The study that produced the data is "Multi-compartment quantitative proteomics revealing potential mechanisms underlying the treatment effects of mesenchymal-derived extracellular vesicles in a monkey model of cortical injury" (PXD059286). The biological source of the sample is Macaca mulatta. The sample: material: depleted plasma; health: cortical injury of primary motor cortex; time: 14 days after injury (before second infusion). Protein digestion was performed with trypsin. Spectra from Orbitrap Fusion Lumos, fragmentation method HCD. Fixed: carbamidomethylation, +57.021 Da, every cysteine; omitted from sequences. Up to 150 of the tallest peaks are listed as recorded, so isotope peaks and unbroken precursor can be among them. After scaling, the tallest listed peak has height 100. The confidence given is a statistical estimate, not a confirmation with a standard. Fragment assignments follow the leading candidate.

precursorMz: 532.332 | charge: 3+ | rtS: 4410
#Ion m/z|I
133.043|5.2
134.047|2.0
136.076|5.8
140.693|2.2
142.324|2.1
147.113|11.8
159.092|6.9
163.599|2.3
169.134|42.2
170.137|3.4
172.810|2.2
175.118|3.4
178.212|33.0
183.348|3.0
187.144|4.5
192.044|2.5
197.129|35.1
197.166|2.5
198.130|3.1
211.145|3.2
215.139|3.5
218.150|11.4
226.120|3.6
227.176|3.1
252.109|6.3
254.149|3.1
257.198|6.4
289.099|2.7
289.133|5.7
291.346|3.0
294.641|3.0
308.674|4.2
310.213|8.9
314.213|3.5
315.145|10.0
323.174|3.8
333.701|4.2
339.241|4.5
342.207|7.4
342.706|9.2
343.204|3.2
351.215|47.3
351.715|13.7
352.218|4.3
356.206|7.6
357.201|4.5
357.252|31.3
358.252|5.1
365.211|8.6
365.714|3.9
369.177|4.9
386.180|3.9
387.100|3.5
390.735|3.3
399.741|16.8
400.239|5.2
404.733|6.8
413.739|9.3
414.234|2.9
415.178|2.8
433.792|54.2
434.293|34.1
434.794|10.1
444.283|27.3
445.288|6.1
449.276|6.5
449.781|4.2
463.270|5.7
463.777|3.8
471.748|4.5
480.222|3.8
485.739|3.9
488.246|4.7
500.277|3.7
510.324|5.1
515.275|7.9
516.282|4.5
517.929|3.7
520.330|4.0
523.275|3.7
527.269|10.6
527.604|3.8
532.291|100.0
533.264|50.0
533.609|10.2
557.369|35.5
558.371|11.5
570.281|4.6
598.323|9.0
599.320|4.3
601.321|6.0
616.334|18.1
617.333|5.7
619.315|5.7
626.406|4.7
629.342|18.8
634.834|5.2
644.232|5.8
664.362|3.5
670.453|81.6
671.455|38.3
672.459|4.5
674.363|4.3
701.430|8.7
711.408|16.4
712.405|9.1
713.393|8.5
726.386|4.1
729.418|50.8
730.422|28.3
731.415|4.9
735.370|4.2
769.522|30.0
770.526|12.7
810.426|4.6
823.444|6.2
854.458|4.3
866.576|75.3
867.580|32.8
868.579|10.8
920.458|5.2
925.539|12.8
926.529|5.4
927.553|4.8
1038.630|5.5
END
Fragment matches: 147.113 is y1 +K | 357.252 is y3 +PL | 444.283 is y4 +S | 557.369 is y5 +I | 670.453 is y6 +I | 769.522 is y7 +V | 866.576 is y8 +P | 433.792 is y8^2 | 257.198 is b2 +KK | 616.334 is b5 +EET | 308.674 is b5^2 | 729.418 is b6 +I | 365.211 is b6^2 | 413.739 is b7^2 +P | 925.539 is b8 +V | 463.270 is b8^2 | 1038.630 is b9 +I | 339.241 is y3-H2O | 598.323 is b5-H2O | 711.408 is b6-H2O | 356.206 is b6-H2O^2 | 404.733 is b7-H2O^2 | 169.134 is internal PV-CO | 187.144 is internal TI-CO | 197.129 is internal PV | 211.145 is internal IP | 215.139 is internal TI | 227.176 is internal II | 310.213 is internal IPV | 170.137 is internal PV-CO+i | 198.130 is internal PV+i | 358.252 is y3+i | 365.714 is b6^2+i | 434.293 is y8^2+i | 434.794 is y8^2+2i | 445.288 is y4+i | 558.371 is y5+i | 617.333 is b5+i | 671.455 is y6+i | 672.459 is y6+2i | 712.405 is b6-H2O+i | 730.422 is b6+i | 770.526 is y7+i | 867.580 is y8+i | 868.579 is y8+2i
Leading candidate: KKEETIPVIISPLK, 99%
Mods: none; Calculated mass: 1593.9705 Da; Bond coverage: 9 of 13; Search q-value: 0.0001; Observed mass: 1593.974 Da; Residues the ladder does not order: E3-T5, P12-L13